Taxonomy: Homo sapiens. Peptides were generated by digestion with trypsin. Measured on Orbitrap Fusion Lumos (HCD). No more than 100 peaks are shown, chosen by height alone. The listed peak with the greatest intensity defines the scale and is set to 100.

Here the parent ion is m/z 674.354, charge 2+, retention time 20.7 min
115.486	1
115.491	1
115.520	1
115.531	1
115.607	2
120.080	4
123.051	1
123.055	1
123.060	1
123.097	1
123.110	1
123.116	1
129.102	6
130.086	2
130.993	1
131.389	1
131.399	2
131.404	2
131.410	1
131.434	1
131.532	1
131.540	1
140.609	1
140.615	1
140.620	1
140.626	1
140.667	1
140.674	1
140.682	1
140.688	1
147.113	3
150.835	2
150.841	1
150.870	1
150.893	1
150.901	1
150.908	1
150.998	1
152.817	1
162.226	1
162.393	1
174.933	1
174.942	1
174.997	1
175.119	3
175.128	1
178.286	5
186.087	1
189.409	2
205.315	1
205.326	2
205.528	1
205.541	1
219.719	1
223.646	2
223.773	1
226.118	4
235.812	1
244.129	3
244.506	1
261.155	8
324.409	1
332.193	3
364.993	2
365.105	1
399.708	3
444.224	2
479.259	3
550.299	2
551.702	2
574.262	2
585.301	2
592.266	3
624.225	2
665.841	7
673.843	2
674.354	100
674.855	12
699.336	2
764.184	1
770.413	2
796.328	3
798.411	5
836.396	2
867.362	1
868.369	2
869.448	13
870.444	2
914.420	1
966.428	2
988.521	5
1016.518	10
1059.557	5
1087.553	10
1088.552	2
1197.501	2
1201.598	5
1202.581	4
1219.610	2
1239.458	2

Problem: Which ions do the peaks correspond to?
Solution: 674.35 is p++; 869.45 is b8; 674.86 is p++ iso1; 1016.52 is b9; 1087.55 is b10; 261.16 is y2; 665.84 is p-NH3++; 129.10 is y1-H2O; 1059.56 is a10; 1201.60 is b11; 798.41 is b7; 988.52 is a9; 120.08 is imm. F; 147.11 is y1; 332.19 is y3; 399.71 is b7++; 479.26 is y4; 244.13 is y2-NH3; 699.34 is b6; 550.30 is y5; 585.30 is b5; 1088.55 is b10 iso1; 770.41 is a7; 870.44 is b8 iso1; 130.09 is y1-NH3

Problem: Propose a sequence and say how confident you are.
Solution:
1. VREAENVAFANK (confidence 99%)

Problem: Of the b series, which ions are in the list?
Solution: b5, b6, b7, b8, b9, b10 and b11.